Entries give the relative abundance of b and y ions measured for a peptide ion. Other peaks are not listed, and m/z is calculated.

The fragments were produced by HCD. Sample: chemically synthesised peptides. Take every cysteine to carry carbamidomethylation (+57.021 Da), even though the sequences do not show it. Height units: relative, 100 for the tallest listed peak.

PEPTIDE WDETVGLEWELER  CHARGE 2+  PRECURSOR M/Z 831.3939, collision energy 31
175.119	15	y1
302.114	21	b2
304.162	5	y2
417.246	11	y3
431.156	8	b3
532.204	5	b4
546.288	8	y4
732.367	24	y5
861.410	26	y6
974.494	13	y7
1031.516	100	y8
1130.584	33	y9
1231.632	23	y10
1360.674	19	y11
1475.701	16	y12

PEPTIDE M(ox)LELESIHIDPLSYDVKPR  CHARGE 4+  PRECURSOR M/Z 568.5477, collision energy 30
175.119	13	y1
200.637	4	y3++
250.171	82	y4++
261.127	66	b2
272.172	61	y2
307.685	19	y5++
389.216	38	y6++
390.169	46	b3
400.267	49	y3
432.732	37	y7++
480.593	48	y12+++
485.239	11	b8++
489.274	4	y8++
499.335	57	y4
503.253	8	b4
518.288	12	y13+++
537.801	92	y9++
541.781	4	b9++
547.298	51	y14+++
590.312	52	y15+++
595.314	39	y10++
599.295	17	b10++
614.362	73	y5
628.007	90	y16+++
632.296	4	b5
647.821	10	b11++
651.856	40	y11++
671.021	100	y17+++
704.363	5	b12++
708.716	24	y18+++
719.328	5	b6
720.386	50	y12++
747.879	4	b13++
776.928	4	y13++
777.425	48	y6
820.444	20	y14++
864.457	60	y7
884.965	18	y15++
941.507	13	y16++
977.541	5	y8
1006.028	3	y17++
1074.594	14	y9
1189.621	8	y10
1197.582	5	b10

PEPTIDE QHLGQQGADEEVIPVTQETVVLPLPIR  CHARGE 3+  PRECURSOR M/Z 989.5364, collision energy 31
175.119	10	y1
266.125	3	b2
288.203	2	y2
379.209	4	b3
385.256	22	y3
410.707	2	b8++
468.220	7	b9++
498.340	3	y4
532.741	14	b10++
564.289	8	b5
595.393	100	y5
597.263	45	b11++
646.797	19	b12++
692.347	9	b6
703.339	4	b13++
708.477	51	y6
749.369	3	b7
751.865	2	b14++
781.469	17	y14++
807.545	57	y7
820.406	8	b8
838.011	4	y15++
851.923	2	b16++
906.614	20	y8
935.433	5	b9
980.474	3	b18++
1007.661	32	y9
1064.476	5	b10
1136.704	18	y10
1193.518	14	b11
1292.587	18	b12
1365.810	19	y12
1405.671	32	b13
1464.878	4	y13
1561.931	47	y14

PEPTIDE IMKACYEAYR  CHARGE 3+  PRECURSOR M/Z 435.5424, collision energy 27
175.119	10	y1
245.132	3	b2
338.182	7	y2
409.219	27	y3
530.748	58	y8++
538.262	18	y4
596.268	100	y9++
604.295	3	b5
701.325	13	y5
767.358	2	b6
861.356	15	y6
932.393	51	y7
1060.488	3	y8

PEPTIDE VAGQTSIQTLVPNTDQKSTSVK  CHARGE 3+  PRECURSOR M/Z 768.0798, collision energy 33
147.113	6	y1
171.113	25	b2
228.134	5	b3
246.181	2	y2
333.213	2	y3
356.193	6	b4
434.261	2	y4
457.241	4	b5
521.293	8	y5
544.273	1	b6
554.286	2	y10++
602.812	59	y11++
649.388	5	y6
652.346	8	y12++
657.357	3	b7
708.888	1	y13++
759.412	6	y14++
777.446	8	y7
785.415	4	b8
823.441	4	y15++
879.983	2	y16++
886.463	5	b9
892.473	6	y8
923.499	3	y17++
974.023	3	y18++
985.513	2	b19++
993.521	7	y9
999.547	2	b10
1066.563	2	y20++
1107.564	6	y10
1204.617	100	y11
1303.685	13	y12
1416.769	4	y13
1517.817	4	y14

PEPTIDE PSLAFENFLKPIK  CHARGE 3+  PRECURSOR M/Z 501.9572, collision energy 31
147.113	53	y1
185.092	51	b2
260.197	12	y2
298.176	17	b3
357.250	94	y3
369.213	36	b4
373.252	19	y6++
430.274	18	y7++
485.345	36	y4
494.795	13	y8++
516.282	28	b5
568.329	44	y9++
598.429	43	y5
603.848	77	y10++
622.837	9	b11++
645.324	18	b6
660.390	64	y11++
679.379	3	b12++
703.906	100	y12++
745.497	22	y6
759.367	18	b7
859.540	34	y7
906.436	8	b8
988.583	19	y8
1135.651	15	y9
1206.688	11	y10

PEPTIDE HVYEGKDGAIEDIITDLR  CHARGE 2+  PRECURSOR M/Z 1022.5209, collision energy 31
175.119	19	y1
237.135	85	b2
288.203	100	y2
400.198	14	b3
504.278	7	y4
529.241	32	b4
586.262	6	b5
714.344	21	b13++
714.357	21	b6
730.446	27	y6
758.404	8	y14++
829.384	22	b7
845.473	13	y7
886.405	5	b8
904.457	58	y16++
953.991	18	y17++
957.442	13	b9
974.515	19	y8
1087.599	17	y9
1158.636	5	y10
1215.658	61	y11
1314.596	8	b12
1330.685	36	y12
1458.780	14	y13
1515.801	20	y14
1644.844	6	y15
1807.907	20	y16

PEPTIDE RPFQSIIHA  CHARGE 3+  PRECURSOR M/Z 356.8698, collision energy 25
227.114	50	y2
227.145	4	y4++
254.161	100	b2
340.198	28	y3
401.230	40	b3
453.282	11	y4
529.288	12	b4
540.314	42	y5
616.320	7	b5

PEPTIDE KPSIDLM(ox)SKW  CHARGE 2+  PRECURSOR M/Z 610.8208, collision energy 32
205.097	100	y1
226.155	64	b2
333.192	35	y2
420.224	23	y3
426.271	18	b4
508.776	16	b9++
541.298	25	b5
546.773	44	y9++
567.260	12	y4
654.382	39	b6
680.344	22	y5
795.371	26	y6
801.417	59	b7
888.450	73	b8
908.455	17	y7
995.487	43	y8
1016.544	24	b9
1092.539	76	y9

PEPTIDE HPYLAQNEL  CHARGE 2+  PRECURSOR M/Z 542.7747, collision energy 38
132.102	48	y1
235.119	100	b2
256.137	9	b4++
398.182	31	b3
511.266	78	b4
582.303	70	b5
710.362	50	b6
824.405	25	b7

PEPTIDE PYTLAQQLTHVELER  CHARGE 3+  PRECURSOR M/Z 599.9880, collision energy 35
175.119	97	y1
261.123	90	b2
304.162	20	y2
362.171	50	b3
391.711	25	y6++
417.246	38	y3
442.235	28	y7++
475.255	15	b4
546.288	72	y4
546.292	72	b5
562.807	18	y9++
577.304	9	b10++
626.836	15	y10++
626.838	15	b11++
645.357	88	y5
662.354	68	y11++
674.351	8	b6
718.896	19	y12++
769.420	39	y13++
782.416	72	y6
850.952	15	y14++
883.463	100	y7
996.547	63	y8
1124.606	39	y9

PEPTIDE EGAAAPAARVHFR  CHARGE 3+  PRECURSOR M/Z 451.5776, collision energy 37
175.119	31	y1
187.071	8	b2
258.108	2	b3
322.187	7	y2
329.146	1	b4
357.712	1	y5++
393.230	6	y6++
428.749	24	y7++
459.246	7	y3
477.275	100	y8++
512.794	39	y9++
548.312	32	y10++
558.315	10	y4
583.831	9	y11++
612.341	9	y12++
785.453	1	y6
856.490	1	y7
953.543	1	y8